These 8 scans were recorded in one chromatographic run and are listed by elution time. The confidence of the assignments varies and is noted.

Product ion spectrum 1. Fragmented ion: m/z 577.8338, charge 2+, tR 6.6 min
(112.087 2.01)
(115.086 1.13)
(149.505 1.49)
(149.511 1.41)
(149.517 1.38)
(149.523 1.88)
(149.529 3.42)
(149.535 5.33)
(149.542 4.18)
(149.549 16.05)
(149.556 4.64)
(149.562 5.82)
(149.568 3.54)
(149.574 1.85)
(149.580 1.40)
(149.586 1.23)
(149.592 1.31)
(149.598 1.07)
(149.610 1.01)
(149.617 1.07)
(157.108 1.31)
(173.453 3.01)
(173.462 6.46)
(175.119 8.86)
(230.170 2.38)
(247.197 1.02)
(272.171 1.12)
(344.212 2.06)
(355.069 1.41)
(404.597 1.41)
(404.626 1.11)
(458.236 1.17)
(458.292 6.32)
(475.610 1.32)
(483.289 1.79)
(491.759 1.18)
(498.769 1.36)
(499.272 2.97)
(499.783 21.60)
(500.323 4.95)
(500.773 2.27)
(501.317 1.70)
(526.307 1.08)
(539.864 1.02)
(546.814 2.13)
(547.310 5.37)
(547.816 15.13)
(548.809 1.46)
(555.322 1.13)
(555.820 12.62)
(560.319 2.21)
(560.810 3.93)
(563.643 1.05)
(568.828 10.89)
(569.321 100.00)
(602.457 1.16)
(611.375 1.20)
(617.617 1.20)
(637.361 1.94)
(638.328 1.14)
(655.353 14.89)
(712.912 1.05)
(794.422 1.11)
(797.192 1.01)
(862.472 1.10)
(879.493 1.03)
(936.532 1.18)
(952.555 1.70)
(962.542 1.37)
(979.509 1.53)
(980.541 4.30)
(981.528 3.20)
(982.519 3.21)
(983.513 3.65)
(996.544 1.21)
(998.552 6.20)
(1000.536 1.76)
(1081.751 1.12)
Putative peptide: [TMT6plex]-NRPGPQTR
Probability: 75%
Annotated peaks:
mz,ion
569.32,p-NH3++
655.35,y6
568.83,p-H2O++
175.12,y1
500.32,b2
980.54,b7
230.17,cleaved tag
344.21,b1
112.09,Imm-R-NH3
637.36,b4-NH3
483.29,b2-NH3
952.56,a7
962.54,b7-H2O
157.11,y1-H2O
638.33,y6-NH3
794.42,y7-NH3
862.47,b6-NH3
879.49,b6

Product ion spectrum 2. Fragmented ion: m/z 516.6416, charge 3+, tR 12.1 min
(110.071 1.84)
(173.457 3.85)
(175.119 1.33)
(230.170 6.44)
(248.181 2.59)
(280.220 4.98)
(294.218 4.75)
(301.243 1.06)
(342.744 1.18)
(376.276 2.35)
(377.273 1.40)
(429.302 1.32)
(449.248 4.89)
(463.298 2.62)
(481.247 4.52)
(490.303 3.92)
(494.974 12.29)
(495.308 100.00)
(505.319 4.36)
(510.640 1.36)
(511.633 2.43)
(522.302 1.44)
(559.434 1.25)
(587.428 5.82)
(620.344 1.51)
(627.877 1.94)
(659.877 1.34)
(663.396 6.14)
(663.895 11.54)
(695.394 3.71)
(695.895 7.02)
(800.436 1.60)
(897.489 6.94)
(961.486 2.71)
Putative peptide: [TMT6plex]-K[TMT6plex]PPM[Oxidation]DEK[TMT6plex]
Probability: 90%
Annotated peaks:
mz,ion
495.31,p-CH4SO+++
897.49,y6-CH4SO
230.17,cleaved tag
587.43,b1
449.25,y6-CH4SO++
294.22,b1++
481.25,y6++
505.32,y2
961.49,y6
376.28,y1
800.44,y5-CH4SO
620.34,y3
522.30,b5++
510.64,p-H2O+++
559.43,a1
342.74,b2++

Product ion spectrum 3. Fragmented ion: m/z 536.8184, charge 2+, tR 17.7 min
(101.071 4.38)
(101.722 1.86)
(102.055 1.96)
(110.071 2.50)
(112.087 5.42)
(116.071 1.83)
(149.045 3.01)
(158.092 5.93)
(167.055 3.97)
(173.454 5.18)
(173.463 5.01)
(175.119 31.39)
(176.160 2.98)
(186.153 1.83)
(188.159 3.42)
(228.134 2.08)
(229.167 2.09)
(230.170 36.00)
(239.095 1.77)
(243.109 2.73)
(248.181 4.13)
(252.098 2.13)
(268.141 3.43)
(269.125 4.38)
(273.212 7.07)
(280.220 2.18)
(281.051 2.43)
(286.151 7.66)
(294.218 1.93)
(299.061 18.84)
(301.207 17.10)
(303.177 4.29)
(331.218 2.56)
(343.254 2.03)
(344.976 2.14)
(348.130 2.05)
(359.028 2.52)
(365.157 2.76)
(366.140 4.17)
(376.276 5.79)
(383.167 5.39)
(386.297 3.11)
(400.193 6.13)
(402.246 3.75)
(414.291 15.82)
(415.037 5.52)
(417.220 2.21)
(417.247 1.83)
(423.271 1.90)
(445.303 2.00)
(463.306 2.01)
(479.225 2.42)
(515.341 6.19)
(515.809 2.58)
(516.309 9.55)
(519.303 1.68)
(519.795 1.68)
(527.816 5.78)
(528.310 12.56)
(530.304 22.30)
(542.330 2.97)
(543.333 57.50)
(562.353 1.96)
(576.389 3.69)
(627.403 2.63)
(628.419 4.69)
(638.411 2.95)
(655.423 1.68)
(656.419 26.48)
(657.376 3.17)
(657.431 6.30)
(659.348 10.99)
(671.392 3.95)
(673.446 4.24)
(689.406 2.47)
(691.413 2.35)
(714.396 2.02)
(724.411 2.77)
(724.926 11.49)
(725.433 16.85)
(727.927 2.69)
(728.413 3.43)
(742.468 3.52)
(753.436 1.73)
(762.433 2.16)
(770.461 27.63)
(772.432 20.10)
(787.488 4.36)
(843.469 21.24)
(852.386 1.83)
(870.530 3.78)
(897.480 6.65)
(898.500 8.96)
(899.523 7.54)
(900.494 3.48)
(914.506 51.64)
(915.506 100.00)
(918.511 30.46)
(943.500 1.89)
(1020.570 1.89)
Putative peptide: [TMT6plex]-ALELNQR
Probability: 99%
Annotated peaks:
mz,ion
543.33,b3
230.17,cleaved tag
175.12,y1
770.46,b5
656.42,b4
530.30,y4
772.43,y6
301.21,b1
414.29,b2
528.31,p-NH3++
659.35,y5
286.15,y2-NH3
273.21,a1
515.34,a3
400.19,y3-NH3
158.09,y1-NH3
527.82,p-H2O++
112.09,Imm-R-NH3
628.42,a4
101.07,Imm-Q
303.18,y2
742.47,a5
386.30,a2
638.41,b4-H2O
417.22,y3
102.06,Imm-E
753.44,b5-NH3

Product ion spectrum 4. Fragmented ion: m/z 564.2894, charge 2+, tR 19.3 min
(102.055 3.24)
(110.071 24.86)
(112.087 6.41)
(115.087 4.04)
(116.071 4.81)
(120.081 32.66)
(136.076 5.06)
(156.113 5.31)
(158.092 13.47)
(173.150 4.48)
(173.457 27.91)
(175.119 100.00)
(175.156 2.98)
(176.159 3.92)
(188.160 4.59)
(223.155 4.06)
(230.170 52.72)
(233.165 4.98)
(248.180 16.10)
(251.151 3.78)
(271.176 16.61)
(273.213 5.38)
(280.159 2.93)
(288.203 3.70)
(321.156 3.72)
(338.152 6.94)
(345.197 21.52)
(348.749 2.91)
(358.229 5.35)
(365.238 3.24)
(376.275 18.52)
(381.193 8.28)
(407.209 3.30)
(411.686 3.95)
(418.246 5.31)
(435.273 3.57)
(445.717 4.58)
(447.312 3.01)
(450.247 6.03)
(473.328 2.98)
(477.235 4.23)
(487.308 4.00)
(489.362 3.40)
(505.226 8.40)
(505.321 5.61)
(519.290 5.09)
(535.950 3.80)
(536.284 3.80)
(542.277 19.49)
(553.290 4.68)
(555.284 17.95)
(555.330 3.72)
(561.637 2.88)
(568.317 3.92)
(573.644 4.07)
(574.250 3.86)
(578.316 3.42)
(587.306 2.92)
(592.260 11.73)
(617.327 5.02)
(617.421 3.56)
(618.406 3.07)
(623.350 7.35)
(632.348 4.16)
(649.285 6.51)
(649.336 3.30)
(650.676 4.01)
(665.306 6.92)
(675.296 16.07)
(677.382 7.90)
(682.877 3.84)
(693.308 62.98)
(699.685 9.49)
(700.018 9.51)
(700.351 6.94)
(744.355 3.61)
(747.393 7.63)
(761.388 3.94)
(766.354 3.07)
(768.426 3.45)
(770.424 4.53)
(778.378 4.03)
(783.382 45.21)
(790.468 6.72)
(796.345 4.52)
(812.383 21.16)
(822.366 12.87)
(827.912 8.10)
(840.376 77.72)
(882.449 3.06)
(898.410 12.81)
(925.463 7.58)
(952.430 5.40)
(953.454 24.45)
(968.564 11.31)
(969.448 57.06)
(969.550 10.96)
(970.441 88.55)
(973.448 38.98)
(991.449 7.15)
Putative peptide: [TMT6plex]-DC[Carbamidomethyl]STFLR
Probability: 99%
Annotated peaks:
mz,ion
175.12,y1
840.38,b5
693.31,b4
230.17,cleaved tag
783.38,y6
120.08,Imm-F
953.45,b6
345.20,b1
812.38,a5
555.28,p-H2O++
271.18,y2-NH3
675.30,b4-H2O
158.09,y1-NH3
822.37,b5-H2O
592.26,b3
505.23,b2
925.46,a6
623.35,y5
112.09,Imm-R-NH3
418.25,y3-NH3
519.29,y4-NH3
477.24,a2
574.25,b3-H2O
288.20,y2
435.27,y3
766.35,y6-NH3

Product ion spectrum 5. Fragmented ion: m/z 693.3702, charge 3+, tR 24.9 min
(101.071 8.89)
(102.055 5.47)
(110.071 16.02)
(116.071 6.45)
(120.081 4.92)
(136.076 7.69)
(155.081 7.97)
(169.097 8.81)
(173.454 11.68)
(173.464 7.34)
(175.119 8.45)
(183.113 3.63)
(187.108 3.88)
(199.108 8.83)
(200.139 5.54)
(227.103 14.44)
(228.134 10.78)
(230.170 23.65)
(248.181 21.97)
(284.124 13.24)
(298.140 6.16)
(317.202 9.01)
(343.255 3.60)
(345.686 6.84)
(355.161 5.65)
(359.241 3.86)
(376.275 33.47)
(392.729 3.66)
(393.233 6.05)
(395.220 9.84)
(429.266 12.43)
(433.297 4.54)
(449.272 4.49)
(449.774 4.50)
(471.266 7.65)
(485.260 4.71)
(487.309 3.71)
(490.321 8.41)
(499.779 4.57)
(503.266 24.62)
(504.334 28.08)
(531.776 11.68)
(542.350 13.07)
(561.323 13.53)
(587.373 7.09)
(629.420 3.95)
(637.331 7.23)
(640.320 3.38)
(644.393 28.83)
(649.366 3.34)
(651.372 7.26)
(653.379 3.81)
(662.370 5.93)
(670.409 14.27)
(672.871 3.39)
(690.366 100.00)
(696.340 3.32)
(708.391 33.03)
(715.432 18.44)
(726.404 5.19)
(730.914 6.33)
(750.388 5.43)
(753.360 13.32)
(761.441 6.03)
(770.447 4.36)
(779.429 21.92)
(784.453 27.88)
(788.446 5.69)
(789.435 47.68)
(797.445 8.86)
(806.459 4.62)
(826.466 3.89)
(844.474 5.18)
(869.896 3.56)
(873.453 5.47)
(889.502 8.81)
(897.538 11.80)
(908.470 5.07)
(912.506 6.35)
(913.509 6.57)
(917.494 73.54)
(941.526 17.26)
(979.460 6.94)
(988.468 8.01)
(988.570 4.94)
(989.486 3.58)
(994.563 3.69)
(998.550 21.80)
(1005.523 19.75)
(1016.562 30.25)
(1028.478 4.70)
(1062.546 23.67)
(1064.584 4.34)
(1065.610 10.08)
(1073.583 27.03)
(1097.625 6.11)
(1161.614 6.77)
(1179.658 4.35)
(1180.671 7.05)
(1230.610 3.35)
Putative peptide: [TMT6plex]-SPFEVQVGPEAGM[Oxidation]QK[TMT6plex]
Probability: 99%
Annotated peaks:
mz,ion
690.37,b4
917.49,b6
789.44,b5
376.28,y1
708.39,y4
1016.56,b7
644.39,y4-CH4SO
504.33,y2
1073.58,b8
503.27,y7++
1062.55,y8
230.17,cleaved tag
779.43,y5
998.55,b7-H2O
1005.52,y7
715.43,y5-CH4SO
941.53,y7-CH4SO
227.10,int(PE)
561.32,b3
284.12,int(GPE)
531.78,y8++
228.13,int(VQ)
317.20,b1
101.07,Imm-Q
199.11,int(PE-CO)
889.50,a6
155.08,int(GP)
471.27,y7-CH4SO++
651.37,y3
587.37,y3-CH4SO
1161.61,y9
298.14,int(PEA)
761.44,a5
662.37,a4
355.16,int(GPEA)
200.14,int(VQ-CO)
102.06,Imm-E
750.39,y12-H2O++
844.47,y6-CH4SO
908.47,y6
988.57,a7
120.08,Imm-F
499.78,y8-CH4SO++
487.31,y2-NH3

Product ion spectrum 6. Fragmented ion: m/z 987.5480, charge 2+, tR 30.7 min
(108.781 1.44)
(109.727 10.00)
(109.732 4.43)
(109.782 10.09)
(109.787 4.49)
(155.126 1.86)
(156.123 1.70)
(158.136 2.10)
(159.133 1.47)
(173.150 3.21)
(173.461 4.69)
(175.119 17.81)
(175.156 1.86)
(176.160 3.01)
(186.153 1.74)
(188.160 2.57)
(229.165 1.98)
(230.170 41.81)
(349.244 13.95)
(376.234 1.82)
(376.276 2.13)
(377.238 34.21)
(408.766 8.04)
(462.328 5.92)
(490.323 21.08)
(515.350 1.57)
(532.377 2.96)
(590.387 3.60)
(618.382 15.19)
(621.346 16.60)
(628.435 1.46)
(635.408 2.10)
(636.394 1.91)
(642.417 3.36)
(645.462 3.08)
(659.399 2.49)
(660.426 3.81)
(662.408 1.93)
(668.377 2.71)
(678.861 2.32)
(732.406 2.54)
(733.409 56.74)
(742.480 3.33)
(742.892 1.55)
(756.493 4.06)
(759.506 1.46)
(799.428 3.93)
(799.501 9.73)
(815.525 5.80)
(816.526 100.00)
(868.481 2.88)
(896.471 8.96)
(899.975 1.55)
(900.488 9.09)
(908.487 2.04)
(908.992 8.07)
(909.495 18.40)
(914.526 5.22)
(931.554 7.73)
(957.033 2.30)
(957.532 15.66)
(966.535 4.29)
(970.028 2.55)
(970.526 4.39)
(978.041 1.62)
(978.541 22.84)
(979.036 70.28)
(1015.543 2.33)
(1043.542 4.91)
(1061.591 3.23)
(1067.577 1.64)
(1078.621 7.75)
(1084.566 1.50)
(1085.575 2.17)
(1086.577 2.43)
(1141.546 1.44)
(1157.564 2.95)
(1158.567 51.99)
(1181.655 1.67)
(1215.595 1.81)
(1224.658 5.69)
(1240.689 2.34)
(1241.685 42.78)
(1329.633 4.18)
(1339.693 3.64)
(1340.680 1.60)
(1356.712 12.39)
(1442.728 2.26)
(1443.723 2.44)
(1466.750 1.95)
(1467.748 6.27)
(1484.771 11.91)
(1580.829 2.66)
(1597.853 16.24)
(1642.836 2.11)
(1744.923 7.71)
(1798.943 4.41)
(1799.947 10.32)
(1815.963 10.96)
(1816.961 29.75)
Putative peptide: [TMT6plex]-FLQDYFDGNLK[TMT6plex]R
Probability: 99%
Annotated peaks:
mz,ion
816.53,y5
979.04,p-NH3++
733.41,b4
1158.57,b7
1241.69,y8
230.17,cleaved tag
377.24,b1
978.54,p-H2O++
490.32,b2
175.12,y1
621.35,y8++
1597.85,y11
618.38,b3
349.24,a1
1356.71,y9
1484.77,y10
799.50,y5-NH3
900.49,b11++
896.47,b5
1078.62,y7
931.55,y6
1467.75,y10-NH3
462.33,a2
1224.66,y8-NH3
914.53,y6-NH3
1043.54,b6
1329.63,b9
799.43,y11++
1339.69,y9-NH3
590.39,a3
642.42,int(GNLK[TMT6plex])
742.48,y4-NH3
1061.59,y7-NH3
645.46,y3
532.38,y2
868.48,a5
1580.83,y11-NH3
1443.72,b10 M+1
1015.54,a6
678.86,y9++
1442.73,b10
1466.75,y10-H2O
1215.60,b8
515.35,y2-NH3
742.89,y10++
628.44,y3-NH3
759.51,y4
1141.55,b7-NH3

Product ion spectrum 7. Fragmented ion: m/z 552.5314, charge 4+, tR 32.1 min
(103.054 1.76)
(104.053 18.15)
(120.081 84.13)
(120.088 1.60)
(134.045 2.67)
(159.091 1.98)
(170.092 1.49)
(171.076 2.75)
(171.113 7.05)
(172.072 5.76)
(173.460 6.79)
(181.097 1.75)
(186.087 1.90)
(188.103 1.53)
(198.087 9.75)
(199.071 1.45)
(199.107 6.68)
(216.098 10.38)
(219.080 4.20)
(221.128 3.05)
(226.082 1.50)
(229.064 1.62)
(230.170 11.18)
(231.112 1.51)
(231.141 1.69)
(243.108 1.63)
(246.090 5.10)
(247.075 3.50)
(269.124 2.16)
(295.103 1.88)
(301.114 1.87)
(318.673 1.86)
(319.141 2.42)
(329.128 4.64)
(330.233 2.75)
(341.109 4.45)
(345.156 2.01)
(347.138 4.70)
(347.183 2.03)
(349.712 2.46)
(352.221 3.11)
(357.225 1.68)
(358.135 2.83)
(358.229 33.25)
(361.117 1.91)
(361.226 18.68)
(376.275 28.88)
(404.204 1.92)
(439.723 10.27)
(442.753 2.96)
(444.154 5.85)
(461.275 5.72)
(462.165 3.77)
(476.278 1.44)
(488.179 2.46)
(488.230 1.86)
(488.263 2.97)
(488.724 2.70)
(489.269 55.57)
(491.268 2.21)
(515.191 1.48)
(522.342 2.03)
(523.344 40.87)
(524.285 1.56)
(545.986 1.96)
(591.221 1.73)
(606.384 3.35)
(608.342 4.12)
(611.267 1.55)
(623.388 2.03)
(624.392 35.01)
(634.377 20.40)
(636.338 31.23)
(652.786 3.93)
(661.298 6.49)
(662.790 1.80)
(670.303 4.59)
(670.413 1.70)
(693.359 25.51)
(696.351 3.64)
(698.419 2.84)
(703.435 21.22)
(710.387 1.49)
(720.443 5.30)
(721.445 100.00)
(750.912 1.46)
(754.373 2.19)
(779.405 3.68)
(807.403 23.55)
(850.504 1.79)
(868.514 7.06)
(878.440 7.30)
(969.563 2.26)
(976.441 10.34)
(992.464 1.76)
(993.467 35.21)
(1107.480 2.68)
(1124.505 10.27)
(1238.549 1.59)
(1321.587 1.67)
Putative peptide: [TMT6plex]-QMFGNADMNTFPTFK[TMT6plex]
Probability: 99%
Annotated peaks:
mz,ion
721.45,y4
120.08,Imm-F
489.27,b2
523.34,y2
993.47,b7
624.39,y3
358.23,b1
636.34,b3
376.28,y1
693.36,b4
807.40,b5
703.44,y4-H2O
361.23,y4++
104.05,Imm-M
230.17,cleaved tag
216.10,int(NT)
976.44,b7-NH3
1124.51,b8
198.09,int(NT-H2O)
878.44,b6
868.51,y5
171.11,int(PT-CO)
199.11,int(PT)
172.07,int(GN)
461.28,a2
246.09,int(MN)
347.14,int(MNT)
329.13,int(MNT-H2O)
219.08,int(DM-CO)
608.34,a3
462.17,int(DMNT)
779.41,a5
247.08,int(DM)
606.38,y3-H2O
352.22,y4-H2O++
358.14,int(GNAD)
330.23,a1
1107.48,b8-NH3
319.14,int(FGN)
969.56,y6
361.12,int(DMN)
186.09,int(NA)
301.11,int(NAD)
850.50,y5-H2O
181.10,int(PT-H2O)
1321.59,b10-H2O
243.11,int(GNA)
1238.55,b9
188.10,int(NT-CO)
476.28,y6-H2O++

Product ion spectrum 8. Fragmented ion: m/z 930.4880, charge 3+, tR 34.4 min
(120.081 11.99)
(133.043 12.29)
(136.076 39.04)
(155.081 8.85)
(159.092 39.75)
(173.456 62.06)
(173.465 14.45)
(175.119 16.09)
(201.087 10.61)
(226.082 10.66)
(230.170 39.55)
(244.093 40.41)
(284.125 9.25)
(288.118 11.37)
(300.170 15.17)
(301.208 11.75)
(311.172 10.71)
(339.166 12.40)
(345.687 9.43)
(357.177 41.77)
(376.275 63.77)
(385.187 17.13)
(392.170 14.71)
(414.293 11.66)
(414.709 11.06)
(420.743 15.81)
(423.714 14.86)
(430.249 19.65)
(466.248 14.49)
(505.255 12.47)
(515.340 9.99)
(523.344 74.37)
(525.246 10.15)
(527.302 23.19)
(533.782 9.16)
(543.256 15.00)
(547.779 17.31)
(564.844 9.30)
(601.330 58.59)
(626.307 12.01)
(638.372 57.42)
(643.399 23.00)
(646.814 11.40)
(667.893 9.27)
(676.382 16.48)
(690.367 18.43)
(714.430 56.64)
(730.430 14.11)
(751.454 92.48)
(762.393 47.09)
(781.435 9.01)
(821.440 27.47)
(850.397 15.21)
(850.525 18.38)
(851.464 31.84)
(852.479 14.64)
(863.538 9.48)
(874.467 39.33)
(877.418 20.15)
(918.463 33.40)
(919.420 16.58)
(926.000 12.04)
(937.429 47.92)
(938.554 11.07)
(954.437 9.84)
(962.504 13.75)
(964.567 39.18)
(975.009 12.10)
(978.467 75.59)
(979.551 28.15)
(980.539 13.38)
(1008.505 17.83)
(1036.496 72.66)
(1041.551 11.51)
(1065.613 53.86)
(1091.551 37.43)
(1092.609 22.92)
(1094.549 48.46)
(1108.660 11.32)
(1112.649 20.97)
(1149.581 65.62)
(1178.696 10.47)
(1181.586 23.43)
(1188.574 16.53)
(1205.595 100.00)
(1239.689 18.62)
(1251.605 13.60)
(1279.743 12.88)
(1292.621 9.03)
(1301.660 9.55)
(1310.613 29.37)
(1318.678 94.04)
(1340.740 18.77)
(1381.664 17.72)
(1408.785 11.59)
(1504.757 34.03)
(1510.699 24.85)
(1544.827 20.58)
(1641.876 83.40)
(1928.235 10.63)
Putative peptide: [TMT6plex]-ALTQAC[Carbamidomethyl]GYSEAETLTNVLDFK[TMT6plex]
Probability: 99%
Annotated peaks:
mz,ion
751.45,y4
523.34,y2
376.28,y1
638.37,y3
714.43,b5
1065.61,y7
1094.55,b8
230.17,cleaved tag
874.47,b6
964.57,y6
136.08,Imm-Y
1310.61,b10
1510.70,b12
1181.59,b9
643.40,b4
850.53,y5
1381.66,b11
1188.57,y19++
1279.74,y9
133.04,Imm-C(cam)
120.08,Imm-F
301.21,b1
414.29,b2
1408.79,y10
288.12,int(SEA)
311.17,y3-NH3++
1178.70,y8
515.34,b3
1292.62,b10-H2O

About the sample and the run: The material is from Homo sapiens. Experimental condition: material: sperm from semen; clinical group: normal. The digest was prepared with trypsin. Precursors were fragmented using HCD; instrument: Orbitrap Fusion.